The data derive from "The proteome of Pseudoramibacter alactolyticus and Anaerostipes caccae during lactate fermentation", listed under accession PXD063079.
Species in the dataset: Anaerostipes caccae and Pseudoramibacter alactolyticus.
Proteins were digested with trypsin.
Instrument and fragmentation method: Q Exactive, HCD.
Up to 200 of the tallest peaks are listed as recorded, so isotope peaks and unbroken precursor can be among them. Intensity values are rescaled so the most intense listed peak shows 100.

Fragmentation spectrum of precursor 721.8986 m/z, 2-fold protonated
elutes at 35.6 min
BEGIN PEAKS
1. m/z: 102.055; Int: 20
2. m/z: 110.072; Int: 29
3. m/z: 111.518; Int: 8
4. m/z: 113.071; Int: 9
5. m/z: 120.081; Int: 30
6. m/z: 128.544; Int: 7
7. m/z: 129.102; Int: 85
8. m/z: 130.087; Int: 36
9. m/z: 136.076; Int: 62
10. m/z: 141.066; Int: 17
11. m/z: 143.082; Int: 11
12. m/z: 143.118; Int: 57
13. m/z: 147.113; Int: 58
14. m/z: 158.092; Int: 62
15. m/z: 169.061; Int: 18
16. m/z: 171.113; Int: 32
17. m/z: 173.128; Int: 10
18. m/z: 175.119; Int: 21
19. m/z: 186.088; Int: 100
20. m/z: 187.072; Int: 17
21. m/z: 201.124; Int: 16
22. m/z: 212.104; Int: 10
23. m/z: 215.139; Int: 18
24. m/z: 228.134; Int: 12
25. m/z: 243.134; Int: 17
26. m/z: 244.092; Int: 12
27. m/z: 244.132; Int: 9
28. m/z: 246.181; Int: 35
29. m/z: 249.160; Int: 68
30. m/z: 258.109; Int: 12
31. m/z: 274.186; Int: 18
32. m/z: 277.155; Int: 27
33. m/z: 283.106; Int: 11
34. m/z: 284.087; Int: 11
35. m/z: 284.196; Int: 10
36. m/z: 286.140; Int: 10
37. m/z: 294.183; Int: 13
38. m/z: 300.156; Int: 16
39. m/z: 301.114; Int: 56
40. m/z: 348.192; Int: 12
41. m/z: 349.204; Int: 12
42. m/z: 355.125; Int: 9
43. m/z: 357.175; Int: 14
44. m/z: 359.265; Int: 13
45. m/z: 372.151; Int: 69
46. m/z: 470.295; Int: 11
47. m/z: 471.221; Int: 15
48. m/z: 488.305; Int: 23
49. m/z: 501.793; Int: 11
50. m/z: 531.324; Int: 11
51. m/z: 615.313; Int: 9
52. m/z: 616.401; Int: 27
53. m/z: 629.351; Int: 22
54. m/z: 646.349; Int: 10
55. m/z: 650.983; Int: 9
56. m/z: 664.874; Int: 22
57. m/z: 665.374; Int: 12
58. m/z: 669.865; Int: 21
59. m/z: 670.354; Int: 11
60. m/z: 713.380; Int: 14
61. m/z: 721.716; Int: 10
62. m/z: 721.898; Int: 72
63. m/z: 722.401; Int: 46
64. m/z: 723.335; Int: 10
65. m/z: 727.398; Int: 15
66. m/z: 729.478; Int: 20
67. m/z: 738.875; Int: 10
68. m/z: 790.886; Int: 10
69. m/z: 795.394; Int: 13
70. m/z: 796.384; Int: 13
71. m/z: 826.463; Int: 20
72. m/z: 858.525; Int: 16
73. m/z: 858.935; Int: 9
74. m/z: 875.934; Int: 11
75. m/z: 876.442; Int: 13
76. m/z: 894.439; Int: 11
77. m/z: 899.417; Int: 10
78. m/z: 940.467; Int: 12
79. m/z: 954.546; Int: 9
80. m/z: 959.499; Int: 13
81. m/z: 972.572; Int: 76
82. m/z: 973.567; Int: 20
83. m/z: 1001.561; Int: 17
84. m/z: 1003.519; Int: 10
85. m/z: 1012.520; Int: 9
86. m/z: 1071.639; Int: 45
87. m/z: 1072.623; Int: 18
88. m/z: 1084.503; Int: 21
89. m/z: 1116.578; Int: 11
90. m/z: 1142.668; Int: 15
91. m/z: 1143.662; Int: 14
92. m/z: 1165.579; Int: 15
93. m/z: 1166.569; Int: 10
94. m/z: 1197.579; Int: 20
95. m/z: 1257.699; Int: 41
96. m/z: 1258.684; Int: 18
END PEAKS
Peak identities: y1 (147.113), y2 (246.181), y3 (359.265), y4 (488.305), y5 (616.401), y6 (729.478), y7 (858.525), y8 (972.572), y9 (1071.639), y10 (1142.668), y11 (1257.699), y11(2+) (629.351), y12(2+) (664.874), b2 (186.088), b3 (301.114), b4 (372.151), b5 (471.221), y1-H2O (129.102), y1-NH3 (130.087), y4-H2O (470.295), b2-NH3 (169.061), b3-H2O (283.106), b3-NH3 (284.087), b4-NH3 (355.125), a2 (158.092), precursor-NH3(2+) (713.380), precursor(2+) (721.898), int. AV-CO (143.118), int. AV (171.113), int. AD (187.072), int. EI-CO (215.139), int. EI (243.134), int. NE (244.092), int. ADA (258.109), int. DAV (286.140), int. NEI (357.175), imm(E) (102.055), y12(2+)+i (665.374), precursor(2+)+i (722.401), y8+i (973.567), y10+i (1143.662)
Best hit: NADAVNEIKEIVK (0.99)
Modified residues: none | Chemical formula: C62H107N17O22 | Monoisotopic mass: 1441.7777 Da | Mass error: +3.5 ppm | Cleavages seen: 12 of 12 | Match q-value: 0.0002 | Protein: Pyruvate kinase (pyk, B0M9Z8) | Residues: 204-216 | Protein's organism: Anaerostipes caccae | Precursor neutral mass: 1441.783 Da | Order not shown by the fragments: none